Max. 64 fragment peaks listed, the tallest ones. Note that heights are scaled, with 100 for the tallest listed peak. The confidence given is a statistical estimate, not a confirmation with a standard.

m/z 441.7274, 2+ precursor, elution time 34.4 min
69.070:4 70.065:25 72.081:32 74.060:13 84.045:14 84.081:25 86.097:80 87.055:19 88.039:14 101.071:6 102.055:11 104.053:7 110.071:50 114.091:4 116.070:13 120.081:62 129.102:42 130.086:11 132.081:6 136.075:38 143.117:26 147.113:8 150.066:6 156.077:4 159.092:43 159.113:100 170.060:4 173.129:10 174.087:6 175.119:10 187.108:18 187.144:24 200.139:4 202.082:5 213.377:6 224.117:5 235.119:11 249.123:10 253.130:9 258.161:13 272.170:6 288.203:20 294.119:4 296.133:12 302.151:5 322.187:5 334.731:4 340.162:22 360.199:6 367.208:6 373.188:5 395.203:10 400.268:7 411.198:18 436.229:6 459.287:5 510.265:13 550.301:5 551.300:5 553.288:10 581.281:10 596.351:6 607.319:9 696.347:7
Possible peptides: {"SVWVSAHP": "very strong"}
Theoretical neutral mass: 881.4396 Da
Bonds covered: 5 of 7
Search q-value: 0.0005
Observed mass: 881.440 Da
Order not fixed by the main ion series: S1-V2, S5-A6
Assigned peaks:
imm(P): 70.065
imm(V): 72.081
imm(H): 110.071
y1: 116.070
imm(W): 159.092
a2: 159.113
b2: 187.108
y2-H2O: 235.119
y2: 253.130
SAH internal: 296.133
b3: 373.188
VSAH internal: 395.203
y4: 411.198
y5: 510.265
y6: 696.347

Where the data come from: Species of origin: Maribacter sp. MAR_2009_72. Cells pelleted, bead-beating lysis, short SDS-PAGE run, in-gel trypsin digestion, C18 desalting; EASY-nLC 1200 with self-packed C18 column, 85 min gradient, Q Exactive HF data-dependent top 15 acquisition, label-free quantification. Digestion was done with trypsin. Spectra were acquired by HCD fragmentation; the instrument was Q Exactive HF.